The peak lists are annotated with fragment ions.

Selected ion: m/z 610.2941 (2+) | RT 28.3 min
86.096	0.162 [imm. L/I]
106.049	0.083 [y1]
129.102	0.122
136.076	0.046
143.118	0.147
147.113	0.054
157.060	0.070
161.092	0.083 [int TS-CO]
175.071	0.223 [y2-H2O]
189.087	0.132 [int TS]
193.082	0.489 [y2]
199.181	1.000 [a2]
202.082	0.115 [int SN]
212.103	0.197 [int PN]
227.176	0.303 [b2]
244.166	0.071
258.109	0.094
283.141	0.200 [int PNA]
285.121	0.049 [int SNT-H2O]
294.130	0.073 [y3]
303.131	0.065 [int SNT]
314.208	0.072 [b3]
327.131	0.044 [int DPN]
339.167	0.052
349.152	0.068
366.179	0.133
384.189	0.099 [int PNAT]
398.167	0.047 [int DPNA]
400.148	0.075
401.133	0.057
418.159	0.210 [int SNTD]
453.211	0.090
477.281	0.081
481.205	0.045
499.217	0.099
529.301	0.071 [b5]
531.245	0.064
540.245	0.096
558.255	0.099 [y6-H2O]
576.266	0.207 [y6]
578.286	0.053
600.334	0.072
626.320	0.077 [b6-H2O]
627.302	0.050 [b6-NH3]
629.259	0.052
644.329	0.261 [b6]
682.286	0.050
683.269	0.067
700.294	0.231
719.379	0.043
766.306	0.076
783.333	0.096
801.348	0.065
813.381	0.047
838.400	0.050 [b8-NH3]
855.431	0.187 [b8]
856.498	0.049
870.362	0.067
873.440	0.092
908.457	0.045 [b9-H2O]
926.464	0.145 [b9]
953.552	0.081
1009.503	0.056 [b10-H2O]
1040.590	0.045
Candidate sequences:
* LISNTDPNATSS (0.99)
PTMs: none | Calculated mass: 1218.5728 Da | Precursor error: +0.7 ppm | Matched intensity: 65% | Backbone bonds with an ion: 8 of 11 | Source protein: Thylakoid membrane protein slr0575 (KIW84_011567, A0A9D5BFD0) | Residues: 311-322 | Protein's organism: Pisum sativum | Observed mass: 1218.574 Da

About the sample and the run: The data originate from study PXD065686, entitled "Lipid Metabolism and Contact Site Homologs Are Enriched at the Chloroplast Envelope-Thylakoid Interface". The sample is from Lathyrus oleraceus. The sample: material: chloroplast membrane fraction; extract: sucrose gradient membrane fraction, in-gel tryptic digest. Enzyme: trypsin. Source instrument: Orbitrap Eclipse.